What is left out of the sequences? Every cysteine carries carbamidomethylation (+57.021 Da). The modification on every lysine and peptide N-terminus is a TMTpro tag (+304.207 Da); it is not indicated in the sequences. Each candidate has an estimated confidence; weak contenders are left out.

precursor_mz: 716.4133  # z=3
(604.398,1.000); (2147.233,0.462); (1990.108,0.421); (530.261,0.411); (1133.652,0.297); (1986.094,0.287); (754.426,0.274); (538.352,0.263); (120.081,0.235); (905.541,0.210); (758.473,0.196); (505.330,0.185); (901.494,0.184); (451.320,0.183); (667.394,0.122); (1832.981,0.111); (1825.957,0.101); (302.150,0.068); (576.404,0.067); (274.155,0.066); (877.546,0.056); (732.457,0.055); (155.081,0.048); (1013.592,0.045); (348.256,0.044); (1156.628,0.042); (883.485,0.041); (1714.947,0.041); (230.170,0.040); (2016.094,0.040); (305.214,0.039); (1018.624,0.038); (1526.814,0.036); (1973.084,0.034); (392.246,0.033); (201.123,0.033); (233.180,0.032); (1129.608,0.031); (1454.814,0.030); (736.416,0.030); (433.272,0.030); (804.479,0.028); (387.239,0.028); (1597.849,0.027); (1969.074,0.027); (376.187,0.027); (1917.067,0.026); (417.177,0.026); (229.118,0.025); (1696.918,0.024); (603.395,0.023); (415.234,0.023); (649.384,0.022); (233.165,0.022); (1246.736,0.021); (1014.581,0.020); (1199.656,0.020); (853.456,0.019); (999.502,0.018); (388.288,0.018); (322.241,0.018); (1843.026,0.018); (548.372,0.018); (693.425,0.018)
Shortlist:
1) QFLAALADLQEAVK with a sodium ion in place of a proton (+21.982 Da) (unlocalised): 90%
Species: Rattus norvegicus
Measured neutral mass: 2146.218 Da
What each peak is: 451.320 y1, 1199.656 y8, 1454.814 y11, 433.272 b1, 693.425 b3, 1156.628 b8, 1526.814 b11, 1597.849 b12, 1696.918 b13, 604.398 y3-NH3, 732.457 y4-H2O, 2147.233 prec, 120.081 imm F, 305.214 intact tag

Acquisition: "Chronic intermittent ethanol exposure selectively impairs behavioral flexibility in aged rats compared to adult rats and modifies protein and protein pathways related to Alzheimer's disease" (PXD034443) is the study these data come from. Species: Rattus norvegicus. The digesting enzyme was trypsin. Recorded on Q Exactive HF.